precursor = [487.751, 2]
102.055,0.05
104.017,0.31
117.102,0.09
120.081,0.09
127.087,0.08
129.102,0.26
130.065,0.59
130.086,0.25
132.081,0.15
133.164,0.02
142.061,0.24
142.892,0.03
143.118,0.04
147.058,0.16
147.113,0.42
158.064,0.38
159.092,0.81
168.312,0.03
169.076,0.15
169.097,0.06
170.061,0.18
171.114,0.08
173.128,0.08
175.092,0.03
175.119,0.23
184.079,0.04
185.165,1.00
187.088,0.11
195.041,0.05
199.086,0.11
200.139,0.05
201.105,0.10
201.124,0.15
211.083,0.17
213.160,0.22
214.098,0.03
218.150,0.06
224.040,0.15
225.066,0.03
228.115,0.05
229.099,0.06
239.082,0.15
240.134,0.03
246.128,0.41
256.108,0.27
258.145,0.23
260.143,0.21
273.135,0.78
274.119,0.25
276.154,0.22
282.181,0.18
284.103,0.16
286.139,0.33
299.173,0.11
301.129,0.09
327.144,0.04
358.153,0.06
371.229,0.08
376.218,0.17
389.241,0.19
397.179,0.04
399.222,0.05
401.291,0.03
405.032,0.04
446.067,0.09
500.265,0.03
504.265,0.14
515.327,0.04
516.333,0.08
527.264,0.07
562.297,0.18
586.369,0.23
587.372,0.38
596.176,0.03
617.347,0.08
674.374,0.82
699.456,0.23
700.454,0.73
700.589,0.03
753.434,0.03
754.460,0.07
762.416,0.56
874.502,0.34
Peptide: NWGLDIEK
Estimated probability: 99%
Modified residues: none; Chemical formula: C44H67N11O14; Calculated monoisotopic mass: 973.4869 Da; Backbone bonds with an ion: 6 of 7; Protein match: Ferredoxin--NADP reductase 2 (yumC, O05268); Location: 257-264; Protein's organism: Bacillus subtilis; Neutral mass: 973.487 Da; Residues whose order the peaks leave open: N1-W2
Explained peaks: Imm-E = 102.055, y1-18 = 129.102, y1-17 = 130.086, y1 = 147.113, Imm-W = 159.092, y2-18 = 258.145, a2 = 273.135, y2 = 276.154, b2-17 = 284.103, int. GLD = 286.139, b2 = 301.129, b3 = 358.153, y3-18 = 371.229, y3 = 389.241, int. GLDI = 399.222, y4 = 504.265, y5 = 617.347, y6 = 674.374

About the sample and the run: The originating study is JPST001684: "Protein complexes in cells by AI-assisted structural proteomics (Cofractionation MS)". The origin of the sample is Bacillus subtilis subsp. subtilis str. 168. Experimental condition: strain: 168. The enzyme used for digestion was trypsin. The spectra were recorded on Q Exactive.